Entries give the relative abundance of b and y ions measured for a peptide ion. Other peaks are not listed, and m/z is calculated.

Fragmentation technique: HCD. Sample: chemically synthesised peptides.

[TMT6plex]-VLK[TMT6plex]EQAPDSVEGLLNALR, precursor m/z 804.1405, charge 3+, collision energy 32
564.363/100 b6^2+
670.403/71 b8^2+
528.845/57 b5^2+
464.815/29 b4^2+
1071.616/29 y10
1283.695/29 y12
175.119/14 y1
713.919/14 b9^2+
756.473/14 y7
763.453/14 b10^2+
827.974/14 b11^2+

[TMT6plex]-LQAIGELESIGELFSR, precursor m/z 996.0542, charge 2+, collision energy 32
542.350/100 b3
1336.674/100 y12
343.254/83 b1
471.313/83 b2
655.434/83 b4
522.303/50 y4
841.498/50 b6
908.484/50 y8
175.119/33 y1
708.367/33 y6
954.582/33 b7
1083.625/33 b8
1150.610/33 y10
1449.758/33 y13
1520.796/33 y14
1648.854/33 y15
712.456/17 b5
1037.526/17 y9
1170.657/17 b9
1469.805/17 b12

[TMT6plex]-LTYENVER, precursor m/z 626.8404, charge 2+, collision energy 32
850.451/100 b5
175.119/89 y1
910.427/85 y7
1078.562/68 b7
736.408/62 b4
949.519/44 b6
343.254/38 b1
517.273/36 y4
607.365/30 b3
444.302/23 b2
809.379/23 y6
646.315/8 y5
304.162/4 y2
403.230/4 y3

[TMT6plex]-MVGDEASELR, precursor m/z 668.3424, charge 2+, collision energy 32
288.203/100 y2
1048.482/80 b8
632.328/69 b4
704.357/64 y6
175.119/54 y1
361.211/44 b1
975.474/42 y9
761.370/32 b5
876.406/32 y8
575.315/27 y5
832.407/23 b6
1161.566/22 b9
460.279/21 b2
919.439/20 b7
517.301/6 b3
819.384/6 y7
504.278/3 y4
417.246/2 y3

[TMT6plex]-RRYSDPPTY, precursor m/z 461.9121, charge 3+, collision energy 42
454.251/100 b5^2+
182.081/32 y1
396.738/29 b4^2+
502.777/19 b6^2+
477.234/12 y4
380.182/10 y3
283.129/9 y2
271.690/7 b2^2+
792.468/7 b4
353.222/4 b3^2+
386.271/4 b1
907.495/3 b5
551.304/1 b7^2+

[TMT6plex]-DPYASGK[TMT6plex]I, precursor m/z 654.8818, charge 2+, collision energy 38
345.197/100 b1
964.567/65 y7
633.413/21 y4
704.450/16 y5
546.381/12 y3
676.350/11 b4
605.313/9 b3
867.514/8 y6
489.360/5 y2
589.335/5 b7^2+
763.382/5 b5
442.250/4 b2
482.787/3 y7^2+
820.404/3 b6

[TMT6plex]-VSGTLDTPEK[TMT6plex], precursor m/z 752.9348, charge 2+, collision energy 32
802.451/100 b6
703.419/89 y4
602.371/64 y3
329.239/46 b1
376.276/38 y1
1176.631/32 y9
903.498/27 b7
574.340/20 b4
416.271/17 b2
818.446/17 y5
687.424/14 b5
931.530/10 y6
1089.599/10 y8
1129.594/10 b9
473.292/9 b3
505.318/4 y2
1032.578/4 y7

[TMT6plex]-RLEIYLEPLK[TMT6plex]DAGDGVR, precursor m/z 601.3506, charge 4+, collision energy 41
331.209/100 y3
314.703/69 b3^2+
628.862/59 y10^2+
452.776/52 b5^2+
573.840/51 b7^2+
175.119/46 y1
509.318/34 b6^2+
574.294/31 y6
371.245/17 b4^2+
689.321/15 y7
610.369/14 b11^3+
628.398/14 b3
904.545/14 b5
693.383/12 y11^2+
523.793/11 y8^2+
193.639/10 b1^2+
580.335/10 y9^2+
622.366/10 b8^2+
741.482/10 b4
1146.672/10 b7
503.257/8 y5
691.398/8 b14^3+
749.925/8 y12^2+
386.271/6 b1
1017.629/5 b6
572.027/4 b10^3+
710.405/4 b15^3+
831.457/4 y13^2+
419.577/3 y10^3+
446.236/3 y4
499.355/3 b2
250.181/2 b2^2+
274.187/2 y2
653.056/2 b13^3+
678.908/2 b9^2+
743.428/2 b16^3+
887.999/2 y14^2+
1036.593/2 b14^2+
1046.579/2 y8
1256.716/2 y10
634.048/1 b12^3+
1065.104/1 b15^2+

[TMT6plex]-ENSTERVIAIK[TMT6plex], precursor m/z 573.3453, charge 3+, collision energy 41
376.276/100 y1
560.397/81 y3
489.360/53 y2
673.481/47 y4
473.743/39 b6^2+
661.335/32 b4
790.378/30 b5
560.288/24 b3
359.213/23 b1
615.338/22 b9^2+
464.829/20 y6^2+
680.411/20 y10^2+
473.256/18 b2
772.549/18 y5
671.880/11 b10^2+
579.819/9 b8^2+
523.277/6 b7^2+
1158.632/5 b8
623.390/4 y9^2+
1229.669/3 b9
529.350/2 y7^2+

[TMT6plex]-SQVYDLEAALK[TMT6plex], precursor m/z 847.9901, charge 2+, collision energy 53
317.202/100 b1
445.261/95 b2
822.419/36 b5
376.276/28 y1
544.329/23 b3
489.360/7 y2
707.393/7 b4
560.397/4 y3
935.504/3 b6
1064.546/3 b7
631.434/2 y4

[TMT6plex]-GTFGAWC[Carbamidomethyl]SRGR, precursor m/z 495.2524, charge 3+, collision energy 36
663.366/100 b5
592.329/93 b4
388.242/33 y3
175.119/27 y1
232.140/18 y2
535.308/16 b3
548.758/13 y9^2+
849.446/13 b6
238.140/11 y4^2+
411.195/11 y6^2+
599.283/11 y10^2+
626.808/8 b9^2+
475.225/7 y8^2+
287.192/6 b1
318.156/6 y5^2+
446.714/6 y7^2+
475.274/5 y4
949.442/4 y8
194.624/2 y3^2+
892.421/2 y7
1096.510/2 y9
1009.476/1 b7

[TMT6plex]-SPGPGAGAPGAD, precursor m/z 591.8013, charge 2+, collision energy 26
824.446/100 b8
359.156/68 y4
753.409/9 b7
696.388/5 b6
317.202/2 b1
471.276/2 b3
205.082/1 y2
262.103/1 y3
430.193/1 y5
625.351/1 b5
978.521/1 b10

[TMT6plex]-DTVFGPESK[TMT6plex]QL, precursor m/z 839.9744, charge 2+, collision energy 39
345.197/100 b1
446.245/97 b2
545.313/53 b3
692.382/25 b4
987.567/19 y7
704.450/17 y4
749.403/17 b5
930.546/14 y6
1134.636/12 y8
617.418/9 y3
710.398/7 b9^2+
975.498/7 b7
774.427/4 b10^2+
1062.531/3 b8
260.160/2 y2
417.250/2 y5^2+
833.493/2 y5
846.456/2 b6
1233.704/2 y9
1334.752/2 y10

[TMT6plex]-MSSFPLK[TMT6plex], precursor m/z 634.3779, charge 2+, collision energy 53
448.243/100 b2
376.276/95 y1
361.211/91 b1
535.275/76 b3
586.413/34 y3
489.360/21 y2
682.343/10 b4
733.481/3 y4
820.513/2 y5